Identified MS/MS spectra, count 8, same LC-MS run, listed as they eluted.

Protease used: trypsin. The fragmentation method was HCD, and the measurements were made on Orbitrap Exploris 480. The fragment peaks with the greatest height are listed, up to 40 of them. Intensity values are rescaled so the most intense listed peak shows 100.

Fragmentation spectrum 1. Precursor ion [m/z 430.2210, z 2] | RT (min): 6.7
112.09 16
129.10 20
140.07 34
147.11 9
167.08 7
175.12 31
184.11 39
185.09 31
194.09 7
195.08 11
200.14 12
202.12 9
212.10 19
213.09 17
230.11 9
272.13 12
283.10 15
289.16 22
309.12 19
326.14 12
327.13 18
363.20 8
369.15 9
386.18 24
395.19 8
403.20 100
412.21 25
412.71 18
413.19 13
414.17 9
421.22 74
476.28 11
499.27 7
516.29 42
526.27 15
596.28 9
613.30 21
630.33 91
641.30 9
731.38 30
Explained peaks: 112.09: immonium R-NH3; 175.12: y1; 202.12: a2; 212.10: b2-H2O; 213.09: b2-NH3; 230.11: b2; 272.13: y2-NH3; 289.16: y2; 326.14: b3-H2O; 327.13: b3-NH3; 386.18: y3-NH3; 403.20: y3; 421.22: parent-H2O++; 499.27: y4-NH3; 516.29: y4; 613.30: y5-NH3; 630.33: y5; 731.38: y6
Ranking:
  QTNINNR - near certain
Elemental formula: C33H58N14O13 | Calculated mass: 858.4308 Da | Order taken from the database: none

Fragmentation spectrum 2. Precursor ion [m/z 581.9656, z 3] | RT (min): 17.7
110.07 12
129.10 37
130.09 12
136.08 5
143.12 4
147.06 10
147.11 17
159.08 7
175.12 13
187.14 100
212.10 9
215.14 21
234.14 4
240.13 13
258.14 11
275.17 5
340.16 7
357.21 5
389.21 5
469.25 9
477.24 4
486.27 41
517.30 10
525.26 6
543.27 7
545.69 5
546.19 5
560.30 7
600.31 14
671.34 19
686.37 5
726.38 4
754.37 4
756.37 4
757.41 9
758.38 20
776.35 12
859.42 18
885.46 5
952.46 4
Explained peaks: 129.10: y1-H2O; 130.09: y1-NH3; 147.11: y1; 159.08: int SA; 187.14: a2; 212.10: int NP; 215.14: b2; 258.14: y2-NH3; 275.17: y2; 340.16: int PNQ; 357.21: int EKV; 389.21: y3; 486.27: y4; 600.31: y5; 671.34: y6; 686.37: b6; 756.37: y14-H2O++; 757.41: b7; 758.38: y7; 859.42: y8; 885.46: b8
Ranking:
  TIEKVDAQTSANPNQK - near certain
Elemental formula: C72H122N22O28 | Calculated mass: 1742.8799 Da | Order taken from the database: T1-I2, E3-D6

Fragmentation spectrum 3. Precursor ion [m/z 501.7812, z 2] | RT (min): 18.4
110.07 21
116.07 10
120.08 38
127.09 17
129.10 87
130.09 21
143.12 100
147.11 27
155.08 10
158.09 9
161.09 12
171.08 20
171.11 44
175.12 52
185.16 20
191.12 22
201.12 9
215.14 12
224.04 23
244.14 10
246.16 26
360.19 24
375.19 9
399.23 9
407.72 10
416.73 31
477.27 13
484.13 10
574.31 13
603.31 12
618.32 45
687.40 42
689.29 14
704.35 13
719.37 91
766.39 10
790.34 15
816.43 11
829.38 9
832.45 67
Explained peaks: 143.12: a2; 158.09: y1-NH3; 171.11: b2; 175.12: y1; 215.14: int LT; 246.16: y2; 360.19: y6++; 375.19: y3; 407.72: y7-H2O++; 416.73: y7++; 618.32: y5; 719.37: y6; 832.45: y7
Ranking:
  GILTDKEAR - near certain
Elemental formula: C42H75N13O15 | Calculated mass: 1001.5506 Da | Order taken from the database: G1-I2, D5-K6

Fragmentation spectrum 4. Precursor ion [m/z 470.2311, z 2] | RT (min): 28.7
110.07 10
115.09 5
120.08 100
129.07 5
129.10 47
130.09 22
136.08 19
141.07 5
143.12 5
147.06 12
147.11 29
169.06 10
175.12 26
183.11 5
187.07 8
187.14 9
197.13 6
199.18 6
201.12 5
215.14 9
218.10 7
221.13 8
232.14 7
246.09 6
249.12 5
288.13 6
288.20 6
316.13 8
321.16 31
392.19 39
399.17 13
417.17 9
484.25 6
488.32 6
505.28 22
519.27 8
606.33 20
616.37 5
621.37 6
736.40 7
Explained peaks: 120.08: immonium F; 129.10: y1-H2O; 130.09: y1-NH3; 147.11: y1; 169.06: b2-H2O; 187.07: b2; 187.14: int TL-CO; 197.13: int TL-H2O; 215.14: int TL; 218.10: int AC[+71.0371]-CO; 221.13: int FT-CO; 246.09: int AC[+71.0371]; 249.12: int FT; 316.13: b3-H2O; 321.16: y2; 392.19: y3; 417.17: b4-H2O; 505.28: y4; 606.33: y5
Ranking:
  EGFTLAC[+71.0371]K - very likely

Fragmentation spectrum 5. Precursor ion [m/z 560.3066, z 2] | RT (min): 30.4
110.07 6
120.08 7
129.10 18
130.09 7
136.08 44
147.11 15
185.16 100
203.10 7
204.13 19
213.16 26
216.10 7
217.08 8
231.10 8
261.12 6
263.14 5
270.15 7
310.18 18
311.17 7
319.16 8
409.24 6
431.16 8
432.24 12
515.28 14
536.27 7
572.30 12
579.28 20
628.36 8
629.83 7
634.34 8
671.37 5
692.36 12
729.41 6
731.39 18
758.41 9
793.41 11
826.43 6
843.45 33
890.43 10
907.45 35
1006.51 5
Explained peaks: 129.10: y1-H2O; 130.09: y1-NH3; 147.11: y1; 185.16: a2; 204.13: y2; 213.16: b2; 216.10: int NT; 261.12: int IM(ox); 310.18: b3-NH3; 319.16: y3; 432.24: y4; 515.28: y5-CH4SO; 579.28: y5; 628.36: y6-CH4SO; 692.36: y6; 729.41: y7-CH4SO; 793.41: y7; 843.45: y8-CH4SO; 890.43: y8-NH3; 907.45: y8; 1006.51: y9
Ranking:
  LVNTIM(ox)LDGK - near certain
Elemental formula: C48H86N12O16S | Calculated mass: 1118.6005 Da | Order taken from the database: none

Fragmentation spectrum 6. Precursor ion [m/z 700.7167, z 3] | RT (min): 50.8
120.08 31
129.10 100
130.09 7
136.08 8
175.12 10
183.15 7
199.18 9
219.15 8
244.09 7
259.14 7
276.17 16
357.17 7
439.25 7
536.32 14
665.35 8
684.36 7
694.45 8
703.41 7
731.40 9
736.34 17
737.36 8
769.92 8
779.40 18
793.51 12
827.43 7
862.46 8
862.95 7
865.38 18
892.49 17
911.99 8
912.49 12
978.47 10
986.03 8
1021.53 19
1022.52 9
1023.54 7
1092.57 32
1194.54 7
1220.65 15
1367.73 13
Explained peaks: 129.10: y1-H2O; 130.09: y1-NH3; 199.18: a2; 694.45: b6; 736.34: y7; 793.51: b7; 865.38: y8; 978.47: y9; 1194.54: y11
Ranking:
  ILKPLEVISELESDQTGTK - very likely
Elemental formula: C92H158N22O33 | Calculated mass: 2099.1362 Da | Order taken from the database: I1-E6, S9-E10, S13-K19

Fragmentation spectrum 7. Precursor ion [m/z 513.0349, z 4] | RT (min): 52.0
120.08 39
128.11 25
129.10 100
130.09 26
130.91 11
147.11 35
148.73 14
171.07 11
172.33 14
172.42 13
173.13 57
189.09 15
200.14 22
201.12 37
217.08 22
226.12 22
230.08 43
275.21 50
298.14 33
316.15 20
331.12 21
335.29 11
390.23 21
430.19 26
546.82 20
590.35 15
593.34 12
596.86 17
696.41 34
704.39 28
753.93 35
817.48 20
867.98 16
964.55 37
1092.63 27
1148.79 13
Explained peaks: 120.08: immonium F; 129.10: y1-H2O; 130.09: y1-NH3; 147.11: y1; 173.13: a2; 189.09: int TD-CO; 201.12: b2; 217.08: int TD; 230.08: int DN; 275.21: y2; 298.14: b3-H2O; 316.15: b3; 331.12: int TDN; 390.23: y3; 430.19: b4; 546.82: y9++; 590.35: y5; 696.41: y12++; 704.39: y6; 753.93: y13++; 817.48: y7; 964.55: y8; 1092.63: y9
Ranking:
  VTDNIDSIVKFINSLDKK - near certain
Elemental formula: C91H153N23O30 | Calculated mass: 2048.1154 Da | Order taken from the database: V1-T2, S7-V9, S14-L15

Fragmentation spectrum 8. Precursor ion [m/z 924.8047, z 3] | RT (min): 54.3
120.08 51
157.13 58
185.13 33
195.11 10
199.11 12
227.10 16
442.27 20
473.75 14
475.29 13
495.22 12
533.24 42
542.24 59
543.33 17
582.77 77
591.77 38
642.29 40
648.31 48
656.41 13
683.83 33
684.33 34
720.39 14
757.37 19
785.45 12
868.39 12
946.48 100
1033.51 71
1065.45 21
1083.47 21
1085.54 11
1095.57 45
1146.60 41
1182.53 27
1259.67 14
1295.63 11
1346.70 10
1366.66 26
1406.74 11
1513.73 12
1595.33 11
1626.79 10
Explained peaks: 120.08: immonium F; 157.13: int LA-CO; 185.13: int LA; 199.11: int PE-CO; 227.10: int PE; 473.75: y9++; 475.29: y4; 495.22: b4; 533.24: b9-H2O++; 542.24: b9++; 582.77: b10-H2O++; 591.77: b10++; 642.29: b5; 648.31: b11++; 683.83: b12++; 684.33: b12++ 13C; 720.39: y7; 757.37: b13++; 868.39: b7; 946.48: y9; 1033.51: y10; 1065.45: b9-H2O; 1083.47: b9; 1146.60: y11; 1182.53: b10; 1259.67: y12; 1295.63: b11; 1366.66: b12; 1406.74: y13; 1513.73: b13
Ranking:
  HDLEFPENTVLAFLLSPESSASLQK - near certain
Elemental formula: C125H194N30O41 | Calculated mass: 2771.4018 Da | Order taken from the database: H1-E4, P6-E7, N8-T9, P17-E18, S19-A21, S22-K25